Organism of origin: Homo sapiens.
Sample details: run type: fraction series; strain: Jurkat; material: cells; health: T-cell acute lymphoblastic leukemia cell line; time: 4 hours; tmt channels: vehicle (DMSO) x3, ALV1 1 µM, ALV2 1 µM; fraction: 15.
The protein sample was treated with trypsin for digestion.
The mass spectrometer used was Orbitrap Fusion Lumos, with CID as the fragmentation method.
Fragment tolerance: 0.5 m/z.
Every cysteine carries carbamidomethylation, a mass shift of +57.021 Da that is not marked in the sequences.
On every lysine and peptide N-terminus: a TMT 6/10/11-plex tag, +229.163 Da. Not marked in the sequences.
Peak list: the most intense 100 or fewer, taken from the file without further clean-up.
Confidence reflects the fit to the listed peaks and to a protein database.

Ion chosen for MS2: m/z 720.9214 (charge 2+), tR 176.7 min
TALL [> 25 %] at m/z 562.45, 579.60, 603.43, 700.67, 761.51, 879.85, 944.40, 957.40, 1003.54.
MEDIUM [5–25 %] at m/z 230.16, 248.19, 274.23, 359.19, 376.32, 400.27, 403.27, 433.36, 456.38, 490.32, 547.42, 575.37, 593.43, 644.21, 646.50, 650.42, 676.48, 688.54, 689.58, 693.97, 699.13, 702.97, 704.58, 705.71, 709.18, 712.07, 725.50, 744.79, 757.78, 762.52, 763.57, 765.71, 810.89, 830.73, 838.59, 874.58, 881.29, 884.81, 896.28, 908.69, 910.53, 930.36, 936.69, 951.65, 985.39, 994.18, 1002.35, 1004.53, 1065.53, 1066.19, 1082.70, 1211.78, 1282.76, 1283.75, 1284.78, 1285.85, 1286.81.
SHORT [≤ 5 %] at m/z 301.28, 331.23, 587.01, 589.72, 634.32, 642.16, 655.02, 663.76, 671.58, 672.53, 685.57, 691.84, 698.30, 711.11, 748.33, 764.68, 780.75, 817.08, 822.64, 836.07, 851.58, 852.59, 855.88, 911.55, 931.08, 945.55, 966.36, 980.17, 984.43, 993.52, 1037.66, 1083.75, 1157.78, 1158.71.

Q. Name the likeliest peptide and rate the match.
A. EMLLYWK, confident, 98%

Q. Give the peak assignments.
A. 376.32 y(1)+ +K, 562.45 y(2)+ +W, 725.50 y(3)+ +Y, 838.59 y(4)+ +L, 951.65 y(5)+ +L, 1082.70 y(6)+ +M, 359.19 b(1)+ +E, 490.32 b(2)+ +M, 603.43 b(3)+ +L, 331.23 a(1)+, 575.37 a(3)+, 688.54 a(4)+, 851.58 a(5)+, 1037.66 a(6)+, 712.07 precursor-H2O++, 1083.75 y(6)+ 13C

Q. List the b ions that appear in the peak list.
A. b1, b2 and b3.

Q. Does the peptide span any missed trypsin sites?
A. It has none.

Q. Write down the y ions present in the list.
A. y1, y2, y3, y4, y5 and y6.